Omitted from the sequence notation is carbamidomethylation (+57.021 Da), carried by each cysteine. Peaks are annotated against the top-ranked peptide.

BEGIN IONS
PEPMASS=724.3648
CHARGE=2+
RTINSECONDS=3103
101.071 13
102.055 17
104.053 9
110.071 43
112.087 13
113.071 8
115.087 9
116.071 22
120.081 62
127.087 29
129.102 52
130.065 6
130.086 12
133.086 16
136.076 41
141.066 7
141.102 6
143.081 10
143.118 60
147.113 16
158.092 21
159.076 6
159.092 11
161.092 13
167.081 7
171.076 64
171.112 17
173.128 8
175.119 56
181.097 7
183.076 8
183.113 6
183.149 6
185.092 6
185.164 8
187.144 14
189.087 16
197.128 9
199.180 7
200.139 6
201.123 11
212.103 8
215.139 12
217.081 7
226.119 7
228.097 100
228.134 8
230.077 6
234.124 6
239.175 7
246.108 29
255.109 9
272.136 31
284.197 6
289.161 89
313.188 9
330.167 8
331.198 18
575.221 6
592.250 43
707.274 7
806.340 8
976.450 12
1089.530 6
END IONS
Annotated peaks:
175.119: y1+
289.161: y2+
592.250: y5+
707.274: y6+
806.340: y7+
976.450: y9+
1089.530: y10+
189.087: b2+
246.108: b3+
158.092: y1-NH3+
272.136: y2-NH3+
575.221: y5-NH3+
171.076: b2-H2O+
228.097: b3-H2O+
161.092: a2+
141.066: int TG-H2O
143.118: int GI-CO
159.076: int TG
171.112: int GI
230.077: int DN
284.197: int GII
104.053: imm. M
112.087: imm. R-NH3
Candidate sequences: {"STGIIGIVN(deam)GMDNR": "very strong"}
Elemental formula: C59H102N18O22S
Monoisotopic mass: 1446.7137 Da
Share of listed intensity explained: 52%
Neutral mass: 1446.715 Da

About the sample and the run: Proteolysis was carried out with trypsin. How were the ions fragmented? By HCD.